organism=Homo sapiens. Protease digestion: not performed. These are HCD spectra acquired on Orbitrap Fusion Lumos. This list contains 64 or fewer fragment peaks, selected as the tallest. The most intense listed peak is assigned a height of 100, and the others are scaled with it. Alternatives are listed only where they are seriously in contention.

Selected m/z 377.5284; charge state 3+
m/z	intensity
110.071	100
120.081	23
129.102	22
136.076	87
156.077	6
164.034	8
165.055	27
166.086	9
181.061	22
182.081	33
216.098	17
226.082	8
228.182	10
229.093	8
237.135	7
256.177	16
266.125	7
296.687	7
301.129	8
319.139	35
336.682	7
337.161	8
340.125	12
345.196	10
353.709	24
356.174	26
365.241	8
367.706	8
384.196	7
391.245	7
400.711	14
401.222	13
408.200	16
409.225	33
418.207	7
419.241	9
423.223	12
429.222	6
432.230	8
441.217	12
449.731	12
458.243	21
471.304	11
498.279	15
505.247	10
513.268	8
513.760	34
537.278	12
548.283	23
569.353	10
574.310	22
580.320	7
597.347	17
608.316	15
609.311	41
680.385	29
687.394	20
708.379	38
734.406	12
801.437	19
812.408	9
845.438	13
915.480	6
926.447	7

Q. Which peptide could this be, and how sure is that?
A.
- SQNNLRVHY	99%

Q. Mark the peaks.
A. 110.071 = imm(H); 136.076 = imm(Y); 319.139 = y2; 513.760 = y8-NH3(2+); 182.081 = y1; 574.310 = y4; 458.243 = y7(2+); 687.394 = y5; 801.437 = y6; 216.098 = b2; 498.279 = internal NNLR; 401.222 = y6(2+); 449.731 = y7-NH3(2+); 301.129 = y2-H2O; 418.207 = y3; 915.480 = y7

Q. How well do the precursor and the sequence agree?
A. From the calculated m/z, 377.5282, an error of +0.5 ppm follows.

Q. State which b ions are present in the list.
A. b2.